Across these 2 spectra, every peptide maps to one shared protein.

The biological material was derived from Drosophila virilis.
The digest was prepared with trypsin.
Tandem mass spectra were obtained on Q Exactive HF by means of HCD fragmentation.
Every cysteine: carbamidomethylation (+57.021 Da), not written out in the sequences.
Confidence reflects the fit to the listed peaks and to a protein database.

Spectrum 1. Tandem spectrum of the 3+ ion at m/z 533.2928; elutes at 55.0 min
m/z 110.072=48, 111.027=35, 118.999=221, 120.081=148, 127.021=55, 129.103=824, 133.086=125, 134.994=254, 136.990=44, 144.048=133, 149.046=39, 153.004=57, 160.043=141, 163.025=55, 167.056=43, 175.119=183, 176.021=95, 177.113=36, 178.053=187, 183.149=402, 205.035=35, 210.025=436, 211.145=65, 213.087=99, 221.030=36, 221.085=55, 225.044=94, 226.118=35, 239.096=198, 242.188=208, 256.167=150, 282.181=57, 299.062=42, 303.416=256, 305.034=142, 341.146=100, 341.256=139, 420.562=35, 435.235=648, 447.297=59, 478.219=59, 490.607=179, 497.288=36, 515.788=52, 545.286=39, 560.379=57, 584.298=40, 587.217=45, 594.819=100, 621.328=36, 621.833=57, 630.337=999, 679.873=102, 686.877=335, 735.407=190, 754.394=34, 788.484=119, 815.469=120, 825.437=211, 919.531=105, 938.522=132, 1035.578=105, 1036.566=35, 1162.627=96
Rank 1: GAPLAVVHFRDPYR
P(correct): 0.99
Runners-up: none found
Assigned peaks: y10++ at 630.337, y3 at 435.235, y11++ at 686.877, y12++ at 735.407, y1 at 175.119, y12+++ at 490.607, immonium F at 120.081, y9++ at 594.819, internal-APL at 282.181, immonium H at 110.072, y8++ at 545.286, y10-H2O++ at 621.328, b3 at 226.118
Probably mixed in: LKVPDQMDIIKTAK, charge 3, m/z 533.98; its peaks: b2 at 242.188, b3 at 341.256, y4 at 447.297, y5 at 560.379, y7 at 788.484, y8 at 919.531

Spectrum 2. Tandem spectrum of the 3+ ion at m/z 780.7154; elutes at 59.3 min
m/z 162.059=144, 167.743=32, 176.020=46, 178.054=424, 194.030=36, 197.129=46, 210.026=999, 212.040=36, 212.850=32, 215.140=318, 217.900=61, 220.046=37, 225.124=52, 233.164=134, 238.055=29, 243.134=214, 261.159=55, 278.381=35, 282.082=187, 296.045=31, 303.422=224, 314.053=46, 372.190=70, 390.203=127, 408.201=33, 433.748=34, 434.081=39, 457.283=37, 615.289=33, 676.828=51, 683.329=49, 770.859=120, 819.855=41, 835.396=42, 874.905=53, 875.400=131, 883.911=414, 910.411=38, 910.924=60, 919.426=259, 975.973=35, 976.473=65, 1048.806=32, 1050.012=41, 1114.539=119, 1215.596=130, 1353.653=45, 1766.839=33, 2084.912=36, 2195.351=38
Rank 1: ELFIAPEGMHTGQFVYCGRK
P(correct): 0.99
Runners-up: none found
Assigned peaks: y15++ at 883.911, a2 at 215.140, y16++ at 919.426, b2 at 243.134, internal-LF-CO at 233.164, y15-NH3++ at 875.400, y10 at 1215.596, b3 at 390.203, y13++ at 770.859, y9 at 1114.539, b3-H2O at 372.190, y17++ isotope at 976.473, b16++ at 910.924, internal-LF at 261.159, y15-H2O++ at 874.905, b2-H2O at 225.124, y11++ at 676.828, y5 at 683.329, y14++ at 835.396, y16-H2O++ at 910.411, y17++ at 975.973

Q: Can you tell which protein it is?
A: Large ribosomal subunit protein uL2 (Dvir\GJ12374, B4LDV0).

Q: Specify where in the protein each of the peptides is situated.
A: GAPLAVVHFRDPYR (55-68), ELFIAPEGMHTGQFVYCGRK (74-93).

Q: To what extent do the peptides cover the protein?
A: The covered part amounts to 34 of 256 residues (13%).